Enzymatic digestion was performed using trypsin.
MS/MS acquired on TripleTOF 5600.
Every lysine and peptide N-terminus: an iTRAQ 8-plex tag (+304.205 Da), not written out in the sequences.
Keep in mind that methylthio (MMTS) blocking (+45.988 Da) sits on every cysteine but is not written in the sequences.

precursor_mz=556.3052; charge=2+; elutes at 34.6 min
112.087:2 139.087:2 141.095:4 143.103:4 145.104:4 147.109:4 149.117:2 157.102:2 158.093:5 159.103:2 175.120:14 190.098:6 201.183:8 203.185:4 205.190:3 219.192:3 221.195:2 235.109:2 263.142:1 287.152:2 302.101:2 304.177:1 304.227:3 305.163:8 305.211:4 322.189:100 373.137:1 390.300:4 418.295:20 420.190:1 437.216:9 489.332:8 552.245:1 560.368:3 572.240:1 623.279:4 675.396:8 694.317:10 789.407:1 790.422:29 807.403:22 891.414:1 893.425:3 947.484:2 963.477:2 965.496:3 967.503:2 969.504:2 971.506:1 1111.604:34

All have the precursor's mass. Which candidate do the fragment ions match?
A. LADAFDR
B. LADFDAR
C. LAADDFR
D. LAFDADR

Option C: LAADDFR.

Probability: 0.99
Interpreted peaks: 112.09 (Imm-R-NH3), 158.09 (y1-NH3), 175.12 (y1), 302.10 (ADD internal), 304.18 (y2-H2O), 305.16 (y2-NH3), 305.21 (tag ion), 322.19 (y2), 373.14 (AADD internal), 390.30 (a1), 418.30 (b1), 420.19 (y3-NH3), 437.22 (y3), 489.33 (b2), 552.25 (y4), 560.37 (b3), 623.28 (y5), 675.40 (b4), 694.32 (y6), 790.42 (b5), 1111.60 (parent)